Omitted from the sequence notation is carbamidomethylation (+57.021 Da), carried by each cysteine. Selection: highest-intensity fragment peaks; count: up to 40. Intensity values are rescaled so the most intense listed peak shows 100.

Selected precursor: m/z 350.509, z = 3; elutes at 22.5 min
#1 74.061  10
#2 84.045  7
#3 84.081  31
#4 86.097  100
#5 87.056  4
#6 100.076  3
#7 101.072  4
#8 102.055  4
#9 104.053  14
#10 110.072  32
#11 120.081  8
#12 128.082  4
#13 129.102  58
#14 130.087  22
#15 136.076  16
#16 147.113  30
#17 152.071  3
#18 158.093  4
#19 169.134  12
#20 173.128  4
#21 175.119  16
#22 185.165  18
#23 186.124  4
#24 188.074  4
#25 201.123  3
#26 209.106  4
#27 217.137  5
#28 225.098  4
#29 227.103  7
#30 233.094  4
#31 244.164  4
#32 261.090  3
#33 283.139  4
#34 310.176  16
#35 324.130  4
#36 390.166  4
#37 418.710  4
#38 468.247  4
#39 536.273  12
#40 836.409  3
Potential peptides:
* LMEAHSAYK: very likely, 90%
PTMs: none
Monoisotopic mass: 1048.5012 Da
Matched intensity: 72%
Cleavages seen: 3 of 8
Source protein: S5 DRBM domain-containing protein (sel-1, G5EFG0)
Precursor neutral mass: 1048.505 Da
Residues whose order the peaks leave open: L1-H5, S6-A7
Peaks accounted for:
* 74.061 = y1^2
* 84.045 = Imm-E-H2O
* 84.081 = Imm-K-NH3
* 86.097 = Imm-L/I
* 102.055 = Imm-E
* 104.053 = Imm-M
* 110.072 = Imm-H
* 129.102 = y1-H2O
* 130.087 = y1-NH3
* 136.076 = Imm-Y
* 147.113 = y1
* 217.137 = a2
* 225.098 = internal HS
* 233.094 = internal ME-CO
* 261.090 = internal ME
* 310.176 = y2
* 468.247 = y4

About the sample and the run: Organisms in this study: Caenorhabditis elegans and Homo sapiens. Cleaved with trypsin. MS instrument: Q Exactive HF | fragmentation: HCD.